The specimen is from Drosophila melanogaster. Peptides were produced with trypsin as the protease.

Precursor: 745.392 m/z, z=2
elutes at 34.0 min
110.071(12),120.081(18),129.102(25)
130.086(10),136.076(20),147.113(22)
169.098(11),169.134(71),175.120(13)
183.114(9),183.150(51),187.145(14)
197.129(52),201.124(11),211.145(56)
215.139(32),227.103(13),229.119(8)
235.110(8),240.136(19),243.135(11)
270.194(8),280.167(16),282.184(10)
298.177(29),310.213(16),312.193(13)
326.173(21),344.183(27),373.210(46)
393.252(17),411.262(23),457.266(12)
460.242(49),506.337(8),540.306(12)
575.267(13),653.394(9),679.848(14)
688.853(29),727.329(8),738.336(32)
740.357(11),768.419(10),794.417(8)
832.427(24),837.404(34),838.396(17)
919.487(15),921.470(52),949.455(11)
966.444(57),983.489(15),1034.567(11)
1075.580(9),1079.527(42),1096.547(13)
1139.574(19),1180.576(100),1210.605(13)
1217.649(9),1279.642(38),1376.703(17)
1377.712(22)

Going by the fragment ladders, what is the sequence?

Converting the precursor at m/z 745.392 (2+) to neutral mass gives 1488.769 Da.

y ions: C-terminus first, starting mass water plus a proton (19.018):
y1 147.113: +128.095 = K
y3 373.210: +226.097 = maybe E + P; order not shown
y4 460.242: +87.032 = S
y5 575.267: +115.025 = D
y6 738.336: +163.069 = Y
y7 837.404: +99.068 = V
y8 966.444: +129.040 = E
y9 1079.527: +113.083 = L/I
y10 1180.576: +101.049 = T
y11 1279.642: +99.066 = V
y12 1376.703: +97.061 = P
MH+ exceeds the last y ion by 113.07, corresponding to L/I

b series, read from the N-terminus, starting from a proton (1.007):
b2 211.145: +210.138 = maybe L/I + P; order not shown
b3 310.213: +99.068 = V
b4 411.262: +101.049 = T
b6 653.394: +242.132 = maybe E + L/I, or K + N; order not shown

Sequence with mass gaps: LPVTLEVYDS<226.097>K. L is written for L/I.

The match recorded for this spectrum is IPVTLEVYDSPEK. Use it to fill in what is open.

Gap 226.097 -> PE (226.095)
Peptide mass: 1488.771 Da (calculated).

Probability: 99%
Assignments:
* 147.113 = y1
* 373.210 = y3
* 460.242 = y4
* 575.267 = y5
* 738.336 = y6
* 837.404 = y7
* 966.444 = y8
* 1079.527 = y9
* 1180.576 = y10
* 1279.642 = y11
* 1376.703 = y12
* 688.853 = y12^2+
* 211.145 = b2
* 310.213 = b3
* 411.262 = b4
* 653.394 = b6
* 129.102 = y1-H2O
* 130.086 = y1-NH3
* 679.848 = y12-H2O^2+
* 393.252 = b4-H2O
* 506.337 = b5-H2O
* 183.150 = a2
* 169.134 = internal PV-CO
* 183.114 = internal VT-H2O
* 187.145 = internal TL-CO
* 197.129 = internal PV
* 201.124 = internal VT
* 215.139 = internal TL
* 227.103 = internal PE
* 229.119 = internal EV
* 243.135 = internal LE
* 280.167 = internal PVT-H2O
* 298.177 = internal PVT
* 326.173 = internal TLE-H2O
* 344.183 = internal TLE
* 540.306 = internal PVTLE
* 136.076 = imm(Y)
* 1377.712 = y12 M+1